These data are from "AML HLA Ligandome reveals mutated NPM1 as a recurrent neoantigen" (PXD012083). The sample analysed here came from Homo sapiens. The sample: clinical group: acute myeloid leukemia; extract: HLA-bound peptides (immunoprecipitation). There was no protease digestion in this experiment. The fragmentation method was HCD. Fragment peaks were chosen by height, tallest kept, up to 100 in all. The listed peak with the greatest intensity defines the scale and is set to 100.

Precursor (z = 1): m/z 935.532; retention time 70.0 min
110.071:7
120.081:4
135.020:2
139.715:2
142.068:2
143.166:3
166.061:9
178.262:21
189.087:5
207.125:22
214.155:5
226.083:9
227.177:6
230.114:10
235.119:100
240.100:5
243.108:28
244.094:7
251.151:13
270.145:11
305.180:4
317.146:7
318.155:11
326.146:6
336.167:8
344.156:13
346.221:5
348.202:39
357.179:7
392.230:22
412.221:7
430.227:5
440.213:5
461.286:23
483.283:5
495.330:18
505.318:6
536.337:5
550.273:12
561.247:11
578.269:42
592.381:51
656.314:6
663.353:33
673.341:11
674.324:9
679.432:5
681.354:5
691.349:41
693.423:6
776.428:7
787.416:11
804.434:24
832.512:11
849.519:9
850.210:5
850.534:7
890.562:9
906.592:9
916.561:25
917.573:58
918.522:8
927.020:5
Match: NQTPHLLL, probability 0.99
Modifications: none
Formula: C42H70N12O12
Calculated mass: 934.5236 Da
Cleavages seen: 6 of 7
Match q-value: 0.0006
Protein: Cytoskeleton-associated protein 2 (CKAP2, Q8WWK9)
Residues: 125-132
Organism: Homo sapiens
Observed mass: 934.525 Da
Residues the ladder does not order: N1-Q2
Annotation:
- 495.330: y4+
- 592.381: y5+
- 693.423: y6+
- 243.108: b2+
- 344.156: b3+
- 578.269: b5+
- 691.349: b6+
- 804.434: b7+
- 227.177: y2-H2O+
- 561.247: b5-NH3+
- 673.341: b6-H2O+
- 674.324: b6-NH3+
- 787.416: b7-NH3+
- 550.273: a5+
- 663.353: a6+
- 318.155: internal-TPH-H2O
- 336.167: internal-TPH
- 348.202: internal-PHL
- 461.286: internal-PHLL
- 110.071: H immonium